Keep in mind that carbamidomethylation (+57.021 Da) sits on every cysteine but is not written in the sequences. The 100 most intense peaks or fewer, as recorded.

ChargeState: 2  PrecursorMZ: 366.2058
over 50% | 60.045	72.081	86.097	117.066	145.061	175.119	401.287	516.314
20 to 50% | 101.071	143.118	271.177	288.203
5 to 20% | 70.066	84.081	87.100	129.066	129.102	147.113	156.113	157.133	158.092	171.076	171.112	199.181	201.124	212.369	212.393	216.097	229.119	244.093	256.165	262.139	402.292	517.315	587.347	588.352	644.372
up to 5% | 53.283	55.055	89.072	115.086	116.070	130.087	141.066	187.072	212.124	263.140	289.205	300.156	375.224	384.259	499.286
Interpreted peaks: a(1) = 60.045, L/I immonium = 86.097, L/I immonium M+1 = 87.100, int GA-CO = 101.071, a(2) = 117.066, int GA = 129.066, b(2) = 145.061, y(1)-NH3 = 158.092, y(1) = 175.119, int AD = 187.072, int DI-CO = 201.124, b(3) = 216.097, int DI = 229.119, int GAD = 244.093, y(2)-NH3 = 271.177, y(2) = 288.203, y(2) M+1 = 289.205, int ADI = 300.156, y(3)-NH3 = 384.259, y(3) = 401.287, y(3) M+1 = 402.292, y(4)-NH3 = 499.286, y(4) = 516.314, y(4) M+1 = 517.315, y(5) = 587.347, y(5) M+1 = 588.352, y(6) = 644.372
Best candidate: SGADILR (0.99)
Modified residues: none; Formula: C30H54N10O11; Calculated mass: 730.3974 Da; Precursor error: -0.4 ppm; Bonds covered: 6 of 6; Residues the ladder does not order: none

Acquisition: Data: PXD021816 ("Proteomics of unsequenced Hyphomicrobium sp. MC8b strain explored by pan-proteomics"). Sample origin: Hyphomicrobium sp. MC8b. Recorded for this sample: strain: MC8b; material: cells; medium: mineral minimal medium; time: exponential phase; genome: PRJEB40967. Peptides were generated by digestion with trypsin. The instrument was Q Exactive HF.